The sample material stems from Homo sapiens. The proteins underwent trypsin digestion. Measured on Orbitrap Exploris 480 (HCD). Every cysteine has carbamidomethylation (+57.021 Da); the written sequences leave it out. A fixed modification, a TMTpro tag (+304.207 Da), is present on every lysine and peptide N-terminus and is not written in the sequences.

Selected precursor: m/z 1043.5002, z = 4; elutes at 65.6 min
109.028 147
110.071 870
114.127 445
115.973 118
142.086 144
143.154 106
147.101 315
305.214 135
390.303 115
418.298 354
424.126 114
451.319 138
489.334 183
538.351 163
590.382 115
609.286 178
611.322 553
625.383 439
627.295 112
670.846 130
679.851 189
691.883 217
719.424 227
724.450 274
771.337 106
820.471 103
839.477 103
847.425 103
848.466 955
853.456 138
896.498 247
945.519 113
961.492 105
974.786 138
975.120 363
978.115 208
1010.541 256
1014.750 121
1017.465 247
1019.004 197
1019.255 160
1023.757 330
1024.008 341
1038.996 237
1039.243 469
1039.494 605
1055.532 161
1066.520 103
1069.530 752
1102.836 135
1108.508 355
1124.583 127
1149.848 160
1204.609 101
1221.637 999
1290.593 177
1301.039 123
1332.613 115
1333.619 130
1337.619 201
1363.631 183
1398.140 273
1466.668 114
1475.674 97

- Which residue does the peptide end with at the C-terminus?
  Residue: lysine (K).

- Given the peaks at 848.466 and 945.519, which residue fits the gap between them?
  With a residue mass of 97.053, proline (P) matches the gap of 97.053.

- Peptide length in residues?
  Length: 32 residues.

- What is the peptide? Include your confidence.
  LATEEPPPRSPPESESEPY(ph)TFSHPNNGDVSSK
Confidence in the match: 98%
Could also be: n/a

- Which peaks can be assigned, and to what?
  H immonium: 110.071
cleaved tag: 305.214
a1: 390.303
b1: 418.298
y1: 451.319
b2: 489.334
y2: 538.351
b3: 590.382
y9^2: 611.322
y3: 625.383
y10-18^2: 670.846
y10^2: 679.851
b10^2: 691.883
b4: 719.424
y4: 724.450
a5: 820.471
y5: 839.477
y13^2: 847.425
b5: 848.466
b13^2: 853.456
y6: 896.498
b6: 945.519
b15^2: 961.492
y7: 1010.541
y15^2: 1017.465
precursor-98^4: 1019.004
precursor-98^4 isotope: 1019.255
precursor-18^4: 1038.996
precursor-17^4: 1039.243
precursor-17^4 isotope: 1039.494
b17^2: 1069.530
y27^3: 1108.508
y8: 1124.583
b28^3: 1149.848
y9-17: 1204.609
y9: 1221.637
b21^2: 1363.631
b22-18^2: 1398.140
b23-18^2: 1466.668
b23^2: 1475.674

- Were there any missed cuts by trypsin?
  1 (after R9).

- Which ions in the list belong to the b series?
  b1, b2, b3, b4, b5, b6, b10, b13, b15, b17, b21, b23 and b28.

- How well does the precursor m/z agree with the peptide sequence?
  The theoretical m/z is 1043.5002, which gives an error of 0.0 ppm.